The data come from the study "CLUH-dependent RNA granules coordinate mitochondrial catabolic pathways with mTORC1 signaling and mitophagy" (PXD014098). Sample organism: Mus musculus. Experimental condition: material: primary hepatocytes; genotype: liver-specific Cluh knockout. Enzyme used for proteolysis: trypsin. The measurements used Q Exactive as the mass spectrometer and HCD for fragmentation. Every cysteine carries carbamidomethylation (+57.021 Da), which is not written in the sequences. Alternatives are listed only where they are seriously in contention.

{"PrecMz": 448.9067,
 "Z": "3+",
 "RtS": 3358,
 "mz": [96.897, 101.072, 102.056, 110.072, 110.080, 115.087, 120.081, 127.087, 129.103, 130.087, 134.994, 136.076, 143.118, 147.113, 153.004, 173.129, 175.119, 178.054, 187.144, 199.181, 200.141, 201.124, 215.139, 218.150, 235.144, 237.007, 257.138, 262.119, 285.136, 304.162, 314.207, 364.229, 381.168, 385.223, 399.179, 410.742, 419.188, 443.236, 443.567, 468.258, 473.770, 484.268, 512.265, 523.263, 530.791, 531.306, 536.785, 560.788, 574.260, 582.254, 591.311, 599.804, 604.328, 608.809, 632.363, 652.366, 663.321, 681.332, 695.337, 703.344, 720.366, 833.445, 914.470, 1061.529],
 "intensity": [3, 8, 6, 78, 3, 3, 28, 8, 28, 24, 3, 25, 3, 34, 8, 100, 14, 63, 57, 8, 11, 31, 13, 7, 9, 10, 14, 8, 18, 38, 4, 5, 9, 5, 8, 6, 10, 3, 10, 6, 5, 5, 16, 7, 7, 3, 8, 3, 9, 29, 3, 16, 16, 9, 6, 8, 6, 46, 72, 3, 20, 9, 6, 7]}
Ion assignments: 110.072 imm(H), 147.113 y1, 129.103 y1-18, 120.081 imm(F), 130.087 y1-17, 720.366 y7, 285.136 b2, 512.265 b4, 599.804 b11^2, 604.328 y11^2, 257.138 a2, 381.168 b3-18, 833.445 y8, 399.179 b3, 530.791 y10^2, 473.770 y9^2, 484.268 a4, 314.207 internal LLS, 443.236 p-17^3, 703.344 y7-17
First choice: HFNLLSSRGADK
ID confidence: strong
Competing matches: nothing close
Calculated mass: 1343.6946 Da | Precursor error: +2.7 ppm | Share of listed intensity explained: 33% | Protein: Protein HTATIP2 (Htatip2, Q9Z2G9) | Position in protein: 126-137 | Taxon: Mus musculus | Precursor neutral mass: 1343.698 Da